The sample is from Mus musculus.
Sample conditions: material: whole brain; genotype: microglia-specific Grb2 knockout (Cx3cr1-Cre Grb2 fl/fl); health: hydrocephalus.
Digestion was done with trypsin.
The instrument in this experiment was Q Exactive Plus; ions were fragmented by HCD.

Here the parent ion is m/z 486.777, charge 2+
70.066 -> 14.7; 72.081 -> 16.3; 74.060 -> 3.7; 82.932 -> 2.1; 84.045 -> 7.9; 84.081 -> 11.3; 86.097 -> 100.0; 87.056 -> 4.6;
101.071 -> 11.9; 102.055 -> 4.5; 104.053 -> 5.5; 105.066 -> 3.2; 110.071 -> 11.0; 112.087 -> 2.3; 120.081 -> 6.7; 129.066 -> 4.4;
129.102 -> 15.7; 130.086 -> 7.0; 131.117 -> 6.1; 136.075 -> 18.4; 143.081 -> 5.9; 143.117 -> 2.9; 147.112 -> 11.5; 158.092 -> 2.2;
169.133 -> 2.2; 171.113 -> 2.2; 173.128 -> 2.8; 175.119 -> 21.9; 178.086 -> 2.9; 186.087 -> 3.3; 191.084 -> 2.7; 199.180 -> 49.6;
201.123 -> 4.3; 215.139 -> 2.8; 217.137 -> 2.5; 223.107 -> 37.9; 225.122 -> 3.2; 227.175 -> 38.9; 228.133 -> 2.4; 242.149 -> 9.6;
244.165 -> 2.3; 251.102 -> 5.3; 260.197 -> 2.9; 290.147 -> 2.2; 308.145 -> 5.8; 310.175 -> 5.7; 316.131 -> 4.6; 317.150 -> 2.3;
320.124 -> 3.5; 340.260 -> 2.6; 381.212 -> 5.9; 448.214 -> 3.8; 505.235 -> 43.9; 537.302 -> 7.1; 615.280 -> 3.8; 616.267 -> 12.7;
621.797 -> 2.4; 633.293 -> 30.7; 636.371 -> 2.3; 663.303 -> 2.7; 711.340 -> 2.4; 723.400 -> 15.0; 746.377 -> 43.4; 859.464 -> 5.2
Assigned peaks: {"immonium T": 74.060, "immonium Q-NH3": 84.045, "immonium L/I": 86.097, "immonium N": 87.056, "immonium Q": 101.071, "immonium R-NH3": 112.087, "y1-NH3": 158.092, "y1": 175.119, "a2": 199.180, "b2": 227.175, "LQ internal": 242.149, "y2": 290.147, "y5-H2O++": 308.145, "y5++": 317.150, "b3": 340.260, "y4": 505.235, "y5-H2O": 615.280, "y5-NH3": 616.267, "y5": 633.293, "y6": 746.377, "y7": 859.464}
Match: LLLQNTDR 99%
PTMs: none
Bond coverage: 6 of 7
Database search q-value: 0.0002
Source protein: Inter-alpha-trypsin inhibitor heavy chain H4 (ITIH4, Q3T052)
Location: 845-852
Protein's organism: Bos taurus
Observed mass: 971.539 Da
Further peaks fit a co-eluting peptide: SYSVGVAYK, charge 2, m/z 487.25; its peaks: y1 147.112, b2 251.102, y2 310.175, y3 381.212, y5 537.302, y6 636.371, y7 723.400